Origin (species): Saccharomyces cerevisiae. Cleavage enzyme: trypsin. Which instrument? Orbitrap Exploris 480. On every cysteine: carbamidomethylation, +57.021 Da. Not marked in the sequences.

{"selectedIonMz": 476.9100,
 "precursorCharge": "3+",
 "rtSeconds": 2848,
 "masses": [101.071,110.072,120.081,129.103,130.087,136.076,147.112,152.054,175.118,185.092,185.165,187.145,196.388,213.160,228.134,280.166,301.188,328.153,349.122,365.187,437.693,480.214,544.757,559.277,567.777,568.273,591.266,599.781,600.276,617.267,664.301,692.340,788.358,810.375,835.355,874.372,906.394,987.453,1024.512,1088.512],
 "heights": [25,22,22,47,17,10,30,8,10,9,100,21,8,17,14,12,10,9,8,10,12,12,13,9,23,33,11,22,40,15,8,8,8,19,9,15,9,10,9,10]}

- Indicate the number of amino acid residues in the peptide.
  Residues: 12.

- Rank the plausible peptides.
  LVQTLEQHDAM(ox)K
Reliability: high, 99%

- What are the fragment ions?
  147.112 (y1 +K), 365.187 (y3 +AM(ox)), 480.214 (y4 +D), 617.267 (y5 +H), 874.372 (y7 +EQ), 437.693 (y7(2+)), 987.453 (y8 +L), 1088.512 (y9 +T), 544.757 (y9(2+)), 213.160 (b2 +LV), 129.103 (y1-18), 130.087 (y1-17), 301.188 (y3-64), 810.375 (y7-64), 1024.512 (y9-64), 599.781 (y10-18(2+)), 600.276 (y10-17(2+)), 559.277 (b10-18(2+)), 185.165 (a2), 228.134 (internal VQ), 101.071 (imm. Q), 110.072 (imm. H)

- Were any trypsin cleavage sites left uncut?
  Zero.

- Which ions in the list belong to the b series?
  b2.